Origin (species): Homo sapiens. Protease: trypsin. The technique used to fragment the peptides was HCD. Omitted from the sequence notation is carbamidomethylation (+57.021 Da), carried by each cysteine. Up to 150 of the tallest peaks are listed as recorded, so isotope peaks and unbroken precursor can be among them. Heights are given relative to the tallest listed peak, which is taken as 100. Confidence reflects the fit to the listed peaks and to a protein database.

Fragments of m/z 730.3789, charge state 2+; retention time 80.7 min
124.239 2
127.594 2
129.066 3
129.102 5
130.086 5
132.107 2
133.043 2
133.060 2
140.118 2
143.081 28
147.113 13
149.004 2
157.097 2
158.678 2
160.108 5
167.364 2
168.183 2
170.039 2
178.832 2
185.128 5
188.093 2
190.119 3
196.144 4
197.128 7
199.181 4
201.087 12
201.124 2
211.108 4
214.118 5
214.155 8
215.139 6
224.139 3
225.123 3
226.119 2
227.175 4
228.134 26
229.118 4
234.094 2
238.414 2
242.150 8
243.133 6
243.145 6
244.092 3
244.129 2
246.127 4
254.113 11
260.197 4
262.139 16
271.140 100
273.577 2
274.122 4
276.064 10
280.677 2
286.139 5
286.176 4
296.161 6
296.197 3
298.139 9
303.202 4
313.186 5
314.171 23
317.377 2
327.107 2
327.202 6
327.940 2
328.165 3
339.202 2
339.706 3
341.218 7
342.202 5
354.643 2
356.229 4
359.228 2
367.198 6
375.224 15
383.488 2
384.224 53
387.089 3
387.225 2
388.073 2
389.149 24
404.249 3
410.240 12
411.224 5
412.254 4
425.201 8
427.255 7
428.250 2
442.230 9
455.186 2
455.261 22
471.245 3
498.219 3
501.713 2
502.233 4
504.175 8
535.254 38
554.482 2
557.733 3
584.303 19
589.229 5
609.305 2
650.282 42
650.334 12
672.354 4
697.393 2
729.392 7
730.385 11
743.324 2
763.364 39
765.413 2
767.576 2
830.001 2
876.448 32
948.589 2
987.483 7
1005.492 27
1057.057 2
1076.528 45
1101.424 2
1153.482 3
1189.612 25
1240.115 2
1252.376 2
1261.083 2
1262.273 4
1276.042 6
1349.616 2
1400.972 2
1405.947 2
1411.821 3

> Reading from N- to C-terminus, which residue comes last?
Lysine, written K.

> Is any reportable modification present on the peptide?
Yes, namely carbamylation on the N-terminus.

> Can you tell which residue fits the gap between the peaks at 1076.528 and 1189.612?
Observed 113.084, residue mass 113.084, matched to leucine or isoleucine (L/I).

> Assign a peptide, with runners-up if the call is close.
{"[Carbamyl]-VQLAELIDCLDK": "99%"}

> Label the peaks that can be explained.
147.113 is y1 | 262.139 is y2 | 375.224 is y3 | 535.254 is y4 | 650.282 is y5 | 763.364 is y6 | 876.448 is y7 | 1005.492 is y8 | 1076.528 is y9 | 1189.612 is y10 | 143.081 is b1 | 271.140 is b2 | 384.224 is b3 | 455.261 is b4 | 584.303 is b5 | 697.393 is b6 | 129.102 is y1-H2O | 130.086 is y1-NH3 | 244.129 is y2-H2O | 987.483 is y8-H2O | 650.334 is y11-H2O²⁺ | 254.113 is b2-NH3 | 367.198 is b3-NH3 | 243.145 is a2 | 356.229 is a3 | 185.128 is internal LA | 199.181 is internal LI-CO | 201.087 is internal AE | 201.124 is internal ID-CO | 214.155 is internal QL-CO | 215.139 is internal EL-CO | 225.123 is internal EL-H2O | 227.175 is internal LI | 229.118 is internal ID | 242.150 is internal QL | 243.133 is internal EL | 246.127 is internal CL-CO | 274.122 is internal CL | 276.064 is internal DC | 296.161 is internal LAE-H2O | 313.186 is internal QLA | 314.171 is internal LAE | 342.202 is internal LID | 389.149 is internal IDC | 427.255 is internal LAEL | 442.230 is internal QLAE | 471.245 is internal ELID | 502.233 is internal LIDC | 504.175 is internal DCLD | 133.043 is C(cam) immonium

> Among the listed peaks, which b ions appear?
b1, b2, b3, b4, b5 and b6.